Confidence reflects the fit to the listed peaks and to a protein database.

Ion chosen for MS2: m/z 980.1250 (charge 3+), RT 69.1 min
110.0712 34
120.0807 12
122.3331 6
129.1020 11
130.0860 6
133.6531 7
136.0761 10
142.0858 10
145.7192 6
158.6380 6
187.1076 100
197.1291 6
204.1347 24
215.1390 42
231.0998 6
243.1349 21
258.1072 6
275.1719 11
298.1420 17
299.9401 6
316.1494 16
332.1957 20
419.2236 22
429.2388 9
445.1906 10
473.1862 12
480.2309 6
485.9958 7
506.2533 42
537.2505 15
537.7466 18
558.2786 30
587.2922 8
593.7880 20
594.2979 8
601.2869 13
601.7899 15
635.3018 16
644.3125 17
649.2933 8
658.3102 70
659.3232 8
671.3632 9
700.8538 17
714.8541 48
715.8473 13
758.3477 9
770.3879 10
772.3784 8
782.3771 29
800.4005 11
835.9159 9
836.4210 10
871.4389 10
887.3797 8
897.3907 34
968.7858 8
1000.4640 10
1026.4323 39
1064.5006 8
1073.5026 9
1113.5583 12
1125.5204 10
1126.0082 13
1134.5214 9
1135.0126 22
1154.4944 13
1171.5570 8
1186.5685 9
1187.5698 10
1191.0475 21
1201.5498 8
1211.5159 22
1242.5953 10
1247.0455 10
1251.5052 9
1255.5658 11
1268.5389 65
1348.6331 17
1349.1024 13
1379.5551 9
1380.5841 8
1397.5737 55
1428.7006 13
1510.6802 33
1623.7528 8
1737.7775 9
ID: LEK[Carboxymethyl]EIETYHNLLEGGQEDFESSGAGK
Conf.: leaning
Alternatives: none
Measured neutral mass: 2937.353 Da
Fragment matches: 110.0712 [imm H]; 120.0807 [imm F]; 129.1020 [y1-H2O]; 130.0860 [y1-NH3]; 136.0761 [imm Y]; 187.1076 [y2-NH3]; 204.1347 [y2]; 215.1390 [a2]; 231.0998 [int. ET]; 243.1349 [b2]; 258.1072 [int. QE]; 275.1719 [y3]; 298.1420 [int. EK[Carboxymethyl]-H2O]; 316.1494 [int. EK[Carboxymethyl]]; 332.1957 [y4]; 419.2236 [y5]; 429.2388 [b3]; 445.1906 [int. EK[Carboxymethyl]E]; 506.2533 [y6]; 558.2786 [b4]; 601.2869 [b9++]; 601.7899 [b9++ iso1]; 635.3018 [y7]; 658.3102 [b10++]; 671.3632 [b5]; 714.8541 [b11++]; 782.3771 [y8]; 800.4005 [b6]; 835.9159 [b13++]; 836.4210 [b13++ iso1]; 897.3907 [y9]; 1026.4323 [y10]; 1064.5006 [b8]; 1125.5204 [y21-H2O++]; 1126.0082 [y21-NH3++]; 1134.5214 [y21++]; 1154.4944 [y11]; 1191.0475 [y22++]; 1201.5498 [b9]; 1211.5159 [y12]; 1247.0455 [y23-NH3++]; 1251.5052 [y13-NH3]; 1255.5658 [y23++]; 1268.5389 [y13]; 1348.6331 [y24++]; 1379.5551 [y14-H2O]; 1397.5737 [y14]; 1428.7006 [b11]; 1510.6802 [y15]; 1623.7528 [y16]; 1737.7775 [y17]

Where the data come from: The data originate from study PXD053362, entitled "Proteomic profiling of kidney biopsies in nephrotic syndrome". The origin of the sample is Homo sapiens. Sample details: material: laser-microdissected kidney biopsy tissue (FFPE); clinical group: idiopathic nephrotic syndrome. Cleavage enzyme: trypsin. Mass spectrometer: Orbitrap Exploris 480. Fragmentation method: HCD.